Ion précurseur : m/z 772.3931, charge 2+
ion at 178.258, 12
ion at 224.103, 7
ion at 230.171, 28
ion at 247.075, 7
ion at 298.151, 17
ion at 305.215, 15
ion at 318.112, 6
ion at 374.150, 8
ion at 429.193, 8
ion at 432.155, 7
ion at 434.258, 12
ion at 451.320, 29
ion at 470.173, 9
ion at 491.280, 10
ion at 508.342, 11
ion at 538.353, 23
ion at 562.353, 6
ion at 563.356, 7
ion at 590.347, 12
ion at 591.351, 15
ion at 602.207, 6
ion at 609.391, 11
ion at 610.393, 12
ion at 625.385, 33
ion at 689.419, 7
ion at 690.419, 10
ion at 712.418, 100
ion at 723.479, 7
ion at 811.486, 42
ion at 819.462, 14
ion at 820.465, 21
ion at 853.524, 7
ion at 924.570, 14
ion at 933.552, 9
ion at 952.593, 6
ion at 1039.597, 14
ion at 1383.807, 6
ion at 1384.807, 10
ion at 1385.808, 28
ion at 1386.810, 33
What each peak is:
y1+ +K(tmtpro): 451.320
y2+ +S: 538.353
y3+ +S: 625.385
y4+ +S: 712.418
y5+ +V: 811.486
y6+ +L: 924.570
y7+ +D: 1039.597
b5+: 374.150
b7-H2O+: 602.207
internal-MD: 247.075
internal-AMD: 318.112
tag ion: 305.215
Peptide call: GMGGAMDLVSSSK(tmtpro) (0.99)
Modifications: a TMTpro tag on K13
Calculated mass: 1542.7707 Da
Backbone bonds with an ion: 8 of 12
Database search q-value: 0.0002
Protein's organism: Mus musculus
Neutral mass: 1542.772 Da
Order taken from the database: G1-A5

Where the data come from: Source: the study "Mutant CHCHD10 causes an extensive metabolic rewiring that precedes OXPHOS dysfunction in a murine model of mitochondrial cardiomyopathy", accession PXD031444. Sample source (organism): Mus musculus. Conditions of this sample: material: heart. Proteolytic enzyme: trypsin. Instrument: Orbitrap Fusion Lumos (fragmentation by HCD).